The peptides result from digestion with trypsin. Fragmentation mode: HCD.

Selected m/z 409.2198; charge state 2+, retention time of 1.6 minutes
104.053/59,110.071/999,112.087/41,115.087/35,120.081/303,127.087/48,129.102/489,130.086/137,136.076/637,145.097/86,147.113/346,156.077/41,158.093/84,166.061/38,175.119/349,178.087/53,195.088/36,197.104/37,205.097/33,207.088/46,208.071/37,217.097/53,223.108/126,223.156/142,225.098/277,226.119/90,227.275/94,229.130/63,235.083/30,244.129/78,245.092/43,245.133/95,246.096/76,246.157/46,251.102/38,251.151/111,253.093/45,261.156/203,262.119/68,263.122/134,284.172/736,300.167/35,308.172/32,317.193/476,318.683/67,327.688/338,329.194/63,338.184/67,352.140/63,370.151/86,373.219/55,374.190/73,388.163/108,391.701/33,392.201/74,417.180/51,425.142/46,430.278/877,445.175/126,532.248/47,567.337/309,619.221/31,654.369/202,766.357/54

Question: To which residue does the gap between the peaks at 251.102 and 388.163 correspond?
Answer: A gap of 137.061 fits histidine (H), residue mass 137.059.

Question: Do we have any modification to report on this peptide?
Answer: No modification to report.

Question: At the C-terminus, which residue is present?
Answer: Arginine, R.

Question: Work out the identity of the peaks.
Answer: [(175.119, "y1"), (246.157, "y2"), (317.193, "y3"), (430.278, "y4"), (567.337, "y5"), (284.172, "y5²⁺"), (654.369, "y6"), (327.688, "y6²⁺"), (251.102, "b2"), (388.163, "b3"), (158.093, "y1-NH3"), (229.130, "y2-NH3"), (300.167, "y3-NH3"), (318.683, "y6-H2O²⁺"), (370.151, "b3-H2O"), (223.108, "a2"), (197.104, "internal SH-CO"), (207.088, "internal SH-H2O"), (223.156, "internal HL-CO"), (225.098, "internal SH"), (251.151, "internal HL"), (338.184, "internal SHL"), (110.071, "Imm-H"), (112.087, "Imm-R-NH3"), (136.076, "Imm-Y")]

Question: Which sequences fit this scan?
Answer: YSHLAAR 0.99

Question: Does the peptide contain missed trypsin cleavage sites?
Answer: No.

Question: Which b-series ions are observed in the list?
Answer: b2 and b3.